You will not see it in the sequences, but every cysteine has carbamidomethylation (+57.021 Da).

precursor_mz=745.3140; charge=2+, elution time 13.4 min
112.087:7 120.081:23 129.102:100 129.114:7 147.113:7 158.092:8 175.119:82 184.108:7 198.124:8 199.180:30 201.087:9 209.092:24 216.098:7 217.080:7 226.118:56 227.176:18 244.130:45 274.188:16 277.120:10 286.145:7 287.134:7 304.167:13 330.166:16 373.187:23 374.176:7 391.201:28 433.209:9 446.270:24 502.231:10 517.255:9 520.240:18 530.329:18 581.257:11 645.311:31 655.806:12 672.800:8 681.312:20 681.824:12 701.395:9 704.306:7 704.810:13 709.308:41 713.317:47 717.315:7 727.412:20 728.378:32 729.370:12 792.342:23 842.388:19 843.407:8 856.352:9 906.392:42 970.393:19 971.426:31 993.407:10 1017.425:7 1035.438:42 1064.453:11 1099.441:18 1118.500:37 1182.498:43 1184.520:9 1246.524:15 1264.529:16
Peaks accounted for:
- 112.087: immonium R-NH3
- 120.081: immonium F
- 129.114: immonium R
- 158.092: y1-NH3
- 175.119: y1
- 226.118: b2-H2O
- 244.130: b2
- 274.188: y2
- 373.187: b3-H2O
- 374.176: b3-NH3
- 391.201: b3
- 502.231: b4-H2O
- 517.255: y4-CH4SO
- 520.240: b4
- 581.257: y4
- 645.311: y6-CH4SO
- 709.308: y6
- 713.317: precursor-CH4SO++
- 856.352: y7
- 906.392: y8-CH4SO
- 970.393: y8
- 1035.438: y9-CH4SO
- 1099.441: y9
- 1246.524: y10
Peptide matches:
* DKFENM[+15.9949]GACM[+15.9949]VR (almost certain)
Mods: oxidation on M6 and oxidation on M10
Elemental formula: C59H96N18O21S3
Mass error: -1.7 ppm
Share of listed intensity explained: 47%
Bonds covered: 8 of 11
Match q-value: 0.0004
Measured neutral mass: 1488.613 Da
Residues whose order the peaks leave open: D1-K2, G7-A8, C9-M10

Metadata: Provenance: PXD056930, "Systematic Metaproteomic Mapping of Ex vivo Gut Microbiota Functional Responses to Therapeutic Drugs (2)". Conditions of this sample: organism: human gut metagenome; material: feces (ex vivo cultured gut microbiota). The protease here was trypsin. The instrument was Orbitrap Exploris 480, and the fragmentation method was HCD.